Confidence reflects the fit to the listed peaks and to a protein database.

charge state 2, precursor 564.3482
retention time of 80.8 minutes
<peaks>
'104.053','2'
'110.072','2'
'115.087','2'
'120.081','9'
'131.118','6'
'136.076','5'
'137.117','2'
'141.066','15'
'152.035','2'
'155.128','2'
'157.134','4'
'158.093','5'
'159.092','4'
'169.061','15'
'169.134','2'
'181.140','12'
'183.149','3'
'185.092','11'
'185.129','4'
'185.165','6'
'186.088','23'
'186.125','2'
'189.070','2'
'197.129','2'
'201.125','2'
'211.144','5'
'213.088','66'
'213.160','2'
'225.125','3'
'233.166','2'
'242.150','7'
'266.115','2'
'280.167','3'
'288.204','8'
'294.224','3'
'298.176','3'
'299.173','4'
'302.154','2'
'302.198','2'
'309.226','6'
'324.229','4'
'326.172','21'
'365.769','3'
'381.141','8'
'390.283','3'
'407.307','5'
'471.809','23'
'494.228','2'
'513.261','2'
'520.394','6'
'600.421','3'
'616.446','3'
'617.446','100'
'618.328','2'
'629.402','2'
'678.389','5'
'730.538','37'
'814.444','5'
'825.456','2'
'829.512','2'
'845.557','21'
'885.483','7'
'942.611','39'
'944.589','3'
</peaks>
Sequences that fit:
1. ANPDLPILIR[+6.0201] (prob. 0.99)
Molecular formula: C45[13C]6H88N14O14
Theoretical neutral mass: 1126.6806 Da
Mass error: +1.1 ppm
Matched intensity: 68%
Bonds covered: 8 of 9
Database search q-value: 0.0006
Measured neutral mass: 1126.682 Da
Assignments:
<peaks>
'104.053','2' ?
'110.072','2' ?
'115.087','2' ?
'120.081','9' ?
'131.118','6' ?
'136.076','5' ?
'137.117','2' ?
'141.066','15' ?
'152.035','2' ?
'155.128','2' ?
'157.134','4' ?
'158.093','5' a2
'159.092','4' ?
'169.061','15' b2-NH3
'169.134','2' ?
'181.140','12' y1
'183.149','3' int LP-CO
'185.092','11' int PD-CO
'185.129','4' ?
'185.165','6' ?
'186.088','23' b2
'186.125','2' ?
'189.070','2' ?
'197.129','2' ?
'201.125','2' ?
'211.144','5' int LP
'213.088','66' int PD
'213.160','2' ?
'225.125','3' ?
'233.166','2' ?
'242.150','7' ?
'266.115','2' b3-NH3
'280.167','3' ?
'288.204','8' ?
'294.224','3' y2
'298.176','3' ?
'299.173','4' ?
'302.154','2' ?
'302.198','2' ?
'309.226','6' y5++
'324.229','4' int LPI
'326.172','21' int PDL
'365.769','3' y6++
'381.141','8' b4-NH3
'390.283','3' y3-NH3
'407.307','5' y3
'471.809','23' y8++
'494.228','2' b5-NH3
'513.261','2' ?
'520.394','6' y4
'600.421','3' y5-NH3
'616.446','3' ?
'617.446','100' y5
'618.328','2' ?
'629.402','2' ?
'678.389','5' ?
'730.538','37' ?
'814.444','5' ?
'825.456','2' ?
'829.512','2' ?
'845.557','21' y7
'885.483','7' ?
'942.611','39' y8
'944.589','3' ?
</peaks>

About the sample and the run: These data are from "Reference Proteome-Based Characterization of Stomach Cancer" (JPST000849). Sampled organism(s): Homo sapiens. Sample details: strain: SNU-16; material: cells; health: stomach cancer; fraction: fraction 6. The enzyme used for digestion was trypsin. MS/MS on Q Exactive, fragmentation by HCD.